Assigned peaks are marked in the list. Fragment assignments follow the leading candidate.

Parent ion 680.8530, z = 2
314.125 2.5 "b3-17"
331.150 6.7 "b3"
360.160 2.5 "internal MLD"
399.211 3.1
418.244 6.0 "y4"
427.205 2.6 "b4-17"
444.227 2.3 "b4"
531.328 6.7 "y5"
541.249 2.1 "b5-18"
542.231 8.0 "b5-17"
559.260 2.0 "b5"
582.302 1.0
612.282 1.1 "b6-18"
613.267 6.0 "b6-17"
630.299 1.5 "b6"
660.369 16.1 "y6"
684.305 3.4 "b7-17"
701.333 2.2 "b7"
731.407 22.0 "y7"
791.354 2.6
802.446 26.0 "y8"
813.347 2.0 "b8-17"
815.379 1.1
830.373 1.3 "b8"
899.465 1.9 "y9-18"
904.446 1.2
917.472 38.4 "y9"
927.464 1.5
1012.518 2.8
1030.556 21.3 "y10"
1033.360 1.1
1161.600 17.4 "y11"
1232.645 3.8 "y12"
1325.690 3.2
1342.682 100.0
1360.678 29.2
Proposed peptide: QAMLDAAEISGVR
P(correct): 99%
Other possibilities: n/a
Formula: C56H97N17O20S | Monoisotopic mass: 1359.6816 Da | Precursor neutral mass: 1359.691 Da

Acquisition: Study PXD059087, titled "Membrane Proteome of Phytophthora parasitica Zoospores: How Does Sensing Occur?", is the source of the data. The sample derives from Phytophthora nicotianae. Conditions of this sample: material: zoospore flagella membrane fraction; time: zoospore stage; medium: V8 liquid medium, then 2% water agar for 7 days, zoospores released in water; extract: membrane-enriched (Mem-PER), SDS-PAGE gel band in-gel tryptic digest. The protease here was trypsin. Data were collected on timsTOF Pro.